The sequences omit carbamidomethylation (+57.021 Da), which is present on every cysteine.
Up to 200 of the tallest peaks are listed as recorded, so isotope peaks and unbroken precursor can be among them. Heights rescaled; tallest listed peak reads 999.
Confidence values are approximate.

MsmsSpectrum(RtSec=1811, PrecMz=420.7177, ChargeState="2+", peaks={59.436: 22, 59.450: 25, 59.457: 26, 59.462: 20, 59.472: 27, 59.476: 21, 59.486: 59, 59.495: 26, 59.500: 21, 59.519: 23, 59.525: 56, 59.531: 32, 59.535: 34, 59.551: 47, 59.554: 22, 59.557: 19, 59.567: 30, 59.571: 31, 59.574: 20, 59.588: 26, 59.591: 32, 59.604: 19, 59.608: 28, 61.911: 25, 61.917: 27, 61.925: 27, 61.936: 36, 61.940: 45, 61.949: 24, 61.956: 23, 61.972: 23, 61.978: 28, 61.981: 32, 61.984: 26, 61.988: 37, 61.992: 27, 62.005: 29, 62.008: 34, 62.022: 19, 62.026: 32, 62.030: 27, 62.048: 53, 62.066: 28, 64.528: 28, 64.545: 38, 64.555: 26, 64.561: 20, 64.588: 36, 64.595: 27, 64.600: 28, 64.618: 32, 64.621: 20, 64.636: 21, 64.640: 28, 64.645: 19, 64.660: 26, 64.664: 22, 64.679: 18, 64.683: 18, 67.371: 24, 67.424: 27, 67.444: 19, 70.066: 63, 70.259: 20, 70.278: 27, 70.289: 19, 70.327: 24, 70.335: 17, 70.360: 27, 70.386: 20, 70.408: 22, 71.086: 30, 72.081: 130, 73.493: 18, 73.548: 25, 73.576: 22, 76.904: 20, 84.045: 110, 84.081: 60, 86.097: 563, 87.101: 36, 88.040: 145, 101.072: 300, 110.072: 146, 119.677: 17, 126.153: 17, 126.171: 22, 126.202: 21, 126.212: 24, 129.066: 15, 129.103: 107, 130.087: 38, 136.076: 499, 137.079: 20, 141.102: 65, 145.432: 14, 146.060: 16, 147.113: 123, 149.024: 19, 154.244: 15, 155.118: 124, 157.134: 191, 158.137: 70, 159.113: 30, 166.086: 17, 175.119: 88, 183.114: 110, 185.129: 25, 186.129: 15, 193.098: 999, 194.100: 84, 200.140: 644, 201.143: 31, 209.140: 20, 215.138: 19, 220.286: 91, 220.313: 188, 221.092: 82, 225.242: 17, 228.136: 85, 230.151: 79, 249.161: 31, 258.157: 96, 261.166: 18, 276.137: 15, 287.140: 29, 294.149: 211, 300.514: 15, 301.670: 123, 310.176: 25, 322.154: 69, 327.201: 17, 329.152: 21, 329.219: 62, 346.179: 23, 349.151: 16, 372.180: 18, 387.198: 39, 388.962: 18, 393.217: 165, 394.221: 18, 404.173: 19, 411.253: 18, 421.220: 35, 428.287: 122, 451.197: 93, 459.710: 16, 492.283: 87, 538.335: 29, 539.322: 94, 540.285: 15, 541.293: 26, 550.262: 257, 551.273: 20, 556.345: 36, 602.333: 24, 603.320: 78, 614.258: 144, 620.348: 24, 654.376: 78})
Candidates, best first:
1. GYQVVM(+15.99)K: 99%
Share of listed intensity explained: 36%
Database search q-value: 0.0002
Source protein: Trifunctional enzyme subunit alpha, mitochondrial (Mtpalpha, Q9V397)
Protein positions: 396-402
Protein's organism: Drosophila melanogaster
Measured neutral mass: 839.421 Da
Order not shown by the fragments: G1-Y2
Annotated peaks:
72.081: immonium V
84.045: immonium Q-17
84.081: immonium K-17
101.072: immonium Q
129.103: y(1)-18
130.087: y(1)-17
136.076: immonium Y
137.079: immonium Y iso1
147.113: y(1)
193.098: a(2)
194.100: a(2) iso1
221.092: b(2)
230.151: y(2)-64
276.137: y(2)-18
294.149: y(2)
327.201: internal-QVV
329.219: y(3)-64
346.179: internal-VVM(+15.99)
349.151: b(3)
393.217: y(3)
394.221: y(3) iso1
428.287: y(4)-64
492.283: y(4)
556.345: y(5)-64
603.320: y(5)-17
620.348: y(5)

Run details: The sample under study is from Drosophila melanogaster. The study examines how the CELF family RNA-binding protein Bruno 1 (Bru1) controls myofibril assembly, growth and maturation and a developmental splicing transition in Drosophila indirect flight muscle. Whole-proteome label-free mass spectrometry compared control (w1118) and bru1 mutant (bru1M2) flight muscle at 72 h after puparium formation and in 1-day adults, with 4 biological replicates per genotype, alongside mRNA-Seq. Cleavage enzyme: trypsin. Spectra were recorded on Q Exactive HF using HCD fragmentation.